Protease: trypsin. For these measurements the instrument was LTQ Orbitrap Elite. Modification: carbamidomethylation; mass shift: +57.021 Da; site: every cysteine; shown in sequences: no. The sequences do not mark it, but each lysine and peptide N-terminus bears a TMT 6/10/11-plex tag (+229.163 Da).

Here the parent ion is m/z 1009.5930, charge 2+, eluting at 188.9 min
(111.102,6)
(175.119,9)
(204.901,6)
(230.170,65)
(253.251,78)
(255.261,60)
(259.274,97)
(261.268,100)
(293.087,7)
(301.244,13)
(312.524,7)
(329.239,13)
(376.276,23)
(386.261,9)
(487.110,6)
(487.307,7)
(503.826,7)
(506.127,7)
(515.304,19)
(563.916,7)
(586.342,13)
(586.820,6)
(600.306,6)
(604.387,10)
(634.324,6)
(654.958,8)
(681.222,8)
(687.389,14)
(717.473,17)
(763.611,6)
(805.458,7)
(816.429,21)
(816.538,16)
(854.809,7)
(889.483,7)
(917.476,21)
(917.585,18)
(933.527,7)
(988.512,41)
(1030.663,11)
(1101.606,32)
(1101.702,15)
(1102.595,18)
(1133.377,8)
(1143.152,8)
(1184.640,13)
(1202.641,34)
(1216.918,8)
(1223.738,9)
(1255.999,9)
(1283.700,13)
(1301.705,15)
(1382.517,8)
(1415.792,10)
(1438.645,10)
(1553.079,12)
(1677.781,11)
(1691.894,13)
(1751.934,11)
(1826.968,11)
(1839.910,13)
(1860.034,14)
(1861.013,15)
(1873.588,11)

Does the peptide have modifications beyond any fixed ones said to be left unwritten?
No modifications to list.

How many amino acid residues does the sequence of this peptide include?
It has 15 residues.

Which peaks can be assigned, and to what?
230.170 -> tag ion; 301.244 -> a1; 329.239 -> b1; 376.276 -> y1; 386.261 -> b2; 487.307 -> a3; 515.304 -> b3; 586.342 -> b4; 604.387 -> y3; 687.389 -> b5; 717.473 -> y4; 816.429 -> b6; 816.538 -> y5; 889.483 -> a7; 917.476 -> b7; 917.585 -> y6; 988.512 -> b8; 1030.663 -> y7; 1101.606 -> b9; 1101.702 -> y8; 1184.640 -> b10-H2O; 1202.641 -> b10; 1283.700 -> b11-H2O; 1301.705 -> b11

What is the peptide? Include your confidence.
VGEATETALTVLVEK
Estimated confidence: 0.99